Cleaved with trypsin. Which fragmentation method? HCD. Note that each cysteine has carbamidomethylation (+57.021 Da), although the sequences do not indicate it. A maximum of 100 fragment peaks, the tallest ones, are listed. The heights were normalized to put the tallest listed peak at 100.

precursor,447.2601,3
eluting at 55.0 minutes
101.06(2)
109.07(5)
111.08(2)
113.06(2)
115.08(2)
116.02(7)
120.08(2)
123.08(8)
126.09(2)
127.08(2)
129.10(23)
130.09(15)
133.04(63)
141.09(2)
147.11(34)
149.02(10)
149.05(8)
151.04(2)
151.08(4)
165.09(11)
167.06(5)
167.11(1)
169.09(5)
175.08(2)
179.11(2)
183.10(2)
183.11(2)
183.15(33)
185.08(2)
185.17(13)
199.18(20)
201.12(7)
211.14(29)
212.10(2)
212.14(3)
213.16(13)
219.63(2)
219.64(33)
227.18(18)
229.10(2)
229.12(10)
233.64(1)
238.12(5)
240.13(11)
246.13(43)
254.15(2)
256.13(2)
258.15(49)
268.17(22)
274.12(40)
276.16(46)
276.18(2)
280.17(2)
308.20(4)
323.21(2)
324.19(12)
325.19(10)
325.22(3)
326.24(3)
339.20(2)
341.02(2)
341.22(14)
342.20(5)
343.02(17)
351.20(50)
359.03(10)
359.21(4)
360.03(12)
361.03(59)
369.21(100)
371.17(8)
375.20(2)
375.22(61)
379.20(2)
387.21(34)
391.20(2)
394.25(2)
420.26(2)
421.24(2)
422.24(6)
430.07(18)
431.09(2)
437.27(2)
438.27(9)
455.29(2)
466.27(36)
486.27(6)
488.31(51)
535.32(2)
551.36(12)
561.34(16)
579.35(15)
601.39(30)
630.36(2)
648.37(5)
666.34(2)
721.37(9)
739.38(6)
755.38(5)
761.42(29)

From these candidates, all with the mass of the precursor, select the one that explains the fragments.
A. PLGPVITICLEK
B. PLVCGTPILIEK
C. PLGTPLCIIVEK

C
Matched b and y ions: 4 for A, 3 for B and 12 for C.

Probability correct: 0.99
Peaks accounted for: 147.11 [y1], 276.16 [y2], 375.22 [y3], 488.31 [y4], 601.39 [y5], 761.42 [y6], 211.14 [b2], 268.17 [b3], 369.21 [b4], 466.27 [b5], 579.35 [b6], 739.38 [b7], 129.10 [y1-H2O], 130.09 [y1-NH3], 258.15 [y2-H2O], 351.20 [b4-H2O], 561.34 [b6-H2O], 721.37 [b7-H2O], 183.15 [a2], 341.22 [a4], 438.27 [a5], 551.36 [a6], 185.17 [int(IV-CO)], 199.18 [int(II-CO)], 201.12 [int(VE-CO)], 213.16 [int(IV)], 227.18 [int(II)], 229.12 [int(VE)], 238.12 [int(GTP-H2O)], 246.13 [int(LC-CO)], 256.13 [int(GTP)], 274.12 [int(LC)], 324.19 [int(IVE-H2O)], 326.24 [int(IIV)], 342.20 [int(IVE)], 371.17 [int(PLC)], 387.21 [int(LCI)], 455.29 [int(IIVE)], 486.27 [int(CIIV)], 133.04 [imm(C(cam))]